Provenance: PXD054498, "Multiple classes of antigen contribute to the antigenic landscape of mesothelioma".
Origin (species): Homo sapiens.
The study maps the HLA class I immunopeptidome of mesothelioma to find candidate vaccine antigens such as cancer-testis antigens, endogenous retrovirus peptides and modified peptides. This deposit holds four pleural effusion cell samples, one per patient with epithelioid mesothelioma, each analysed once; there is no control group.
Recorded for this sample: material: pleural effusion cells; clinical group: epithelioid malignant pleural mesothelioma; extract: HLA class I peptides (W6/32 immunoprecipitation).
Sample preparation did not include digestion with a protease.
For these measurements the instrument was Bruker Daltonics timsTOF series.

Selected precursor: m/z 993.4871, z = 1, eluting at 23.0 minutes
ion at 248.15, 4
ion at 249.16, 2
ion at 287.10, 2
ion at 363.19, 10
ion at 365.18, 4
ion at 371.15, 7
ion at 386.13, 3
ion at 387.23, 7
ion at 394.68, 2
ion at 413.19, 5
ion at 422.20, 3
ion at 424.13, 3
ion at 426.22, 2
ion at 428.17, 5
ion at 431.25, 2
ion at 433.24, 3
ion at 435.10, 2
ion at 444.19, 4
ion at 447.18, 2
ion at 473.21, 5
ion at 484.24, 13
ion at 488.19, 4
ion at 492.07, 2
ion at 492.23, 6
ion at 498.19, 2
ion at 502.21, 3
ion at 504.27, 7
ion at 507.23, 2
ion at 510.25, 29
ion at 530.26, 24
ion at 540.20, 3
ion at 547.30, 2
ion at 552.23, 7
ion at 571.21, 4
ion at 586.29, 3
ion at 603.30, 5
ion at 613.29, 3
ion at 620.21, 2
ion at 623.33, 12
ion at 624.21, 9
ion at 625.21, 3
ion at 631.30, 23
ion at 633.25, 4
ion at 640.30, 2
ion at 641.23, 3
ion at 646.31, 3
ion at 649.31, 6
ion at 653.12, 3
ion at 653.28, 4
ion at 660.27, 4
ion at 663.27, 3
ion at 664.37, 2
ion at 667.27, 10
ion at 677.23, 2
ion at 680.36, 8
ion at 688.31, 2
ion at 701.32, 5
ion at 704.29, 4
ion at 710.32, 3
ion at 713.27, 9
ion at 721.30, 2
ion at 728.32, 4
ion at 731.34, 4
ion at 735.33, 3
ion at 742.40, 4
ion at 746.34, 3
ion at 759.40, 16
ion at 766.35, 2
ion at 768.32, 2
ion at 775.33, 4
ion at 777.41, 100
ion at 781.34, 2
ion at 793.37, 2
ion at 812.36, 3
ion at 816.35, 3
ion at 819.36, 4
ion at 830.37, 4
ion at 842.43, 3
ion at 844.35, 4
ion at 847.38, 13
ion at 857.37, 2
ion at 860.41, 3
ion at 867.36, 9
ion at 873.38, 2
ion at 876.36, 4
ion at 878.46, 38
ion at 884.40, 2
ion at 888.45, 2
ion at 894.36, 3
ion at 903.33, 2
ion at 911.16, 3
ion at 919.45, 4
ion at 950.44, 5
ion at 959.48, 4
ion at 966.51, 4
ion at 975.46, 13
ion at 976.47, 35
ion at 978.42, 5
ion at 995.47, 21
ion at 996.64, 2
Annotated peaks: 248.15 = y2, 363.19 = y3, 510.25 = y4, 623.33 = y5, 680.36 = y6, 777.41 = y7, 878.46 = y8, 371.15 = b4, 484.24 = b5, 631.30 = b6, 746.34 = b7, 847.38 = b8, 492.23 = y4-18, 759.40 = y7-18, 613.29 = b6-18, 728.32 = b7-18, 603.30 = a6, 975.46 = p-18, 976.47 = p-17, 530.26 = internal-PGLFD
Call: DTPGLFDTK (0.99)
Molecular formula: C44H68N10O16
Calculated monoisotopic mass: 992.4815 Da
Error: -1.7 ppm
Matched intensity: 55%
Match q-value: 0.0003
Protein match: GTPase IMAP family member 7 (GIMAP7, Q8NHV1)
Location: 63-71